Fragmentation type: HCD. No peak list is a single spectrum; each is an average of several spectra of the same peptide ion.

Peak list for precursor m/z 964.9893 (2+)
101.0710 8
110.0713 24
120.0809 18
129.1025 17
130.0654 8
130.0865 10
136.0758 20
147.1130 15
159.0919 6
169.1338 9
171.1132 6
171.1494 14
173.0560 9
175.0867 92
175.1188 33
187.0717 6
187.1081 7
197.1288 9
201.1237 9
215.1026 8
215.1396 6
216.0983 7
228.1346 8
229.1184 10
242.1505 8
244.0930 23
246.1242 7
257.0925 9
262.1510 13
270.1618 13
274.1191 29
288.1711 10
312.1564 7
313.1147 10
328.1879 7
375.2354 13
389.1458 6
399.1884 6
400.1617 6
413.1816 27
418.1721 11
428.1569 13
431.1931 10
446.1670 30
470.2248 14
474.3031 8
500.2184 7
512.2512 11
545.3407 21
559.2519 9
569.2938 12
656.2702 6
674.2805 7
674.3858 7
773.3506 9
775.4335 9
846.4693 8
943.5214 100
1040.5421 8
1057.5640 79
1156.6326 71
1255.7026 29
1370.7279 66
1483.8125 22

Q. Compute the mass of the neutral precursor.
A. 1927.964 Da, where the mass equals 2 times (m/z − 1.00728).

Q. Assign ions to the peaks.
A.
y1	175.1188
y2	262.1510
y3	375.2354
y4	474.3031
y5	545.3407
y6	674.3858
y7	775.4335
y8	846.4693
y9	943.5214
y10	1057.5640
y11	1156.6326
y12	1255.7026
y13	1370.7279
y14	1483.8125
b2	173.0560
b3	244.0930
b4	446.1670
b5	559.2519
b6	674.2805
b7	773.3506
y10-NH3	1040.5421
b4-H2O	428.1569
b6-H2O	656.2702
a3	216.0983
a4	418.1721
int. AV	171.1132
int. DA	187.0717
int. DV-CO	187.1081
int. IS	201.1237
int. DV	215.1026
int. ID	229.1184
int. AW(ox)-CO	246.1242
int. AW(ox)	274.1191
int. IDV	328.1879
int. DAW(ox)	389.1458
int. PATE	399.1884
int. W(ox)ID	431.1931
int. PATEA	470.2248
int. PATEAV	569.2938
imm W	159.0919

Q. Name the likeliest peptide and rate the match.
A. GDAW(ox)IDVVNPATEAVISR
ID confidence: confident

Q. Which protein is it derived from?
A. Lactaldehyde dehydrogenase (aldA, P25553), residues 20 to 37.

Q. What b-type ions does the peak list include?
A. b2, b3, b4, b5, b6 and b7.

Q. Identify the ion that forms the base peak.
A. The ion at m/z 943.5214 is y9, corresponding to the last 9 residues (PATEAVISR), charge 1+.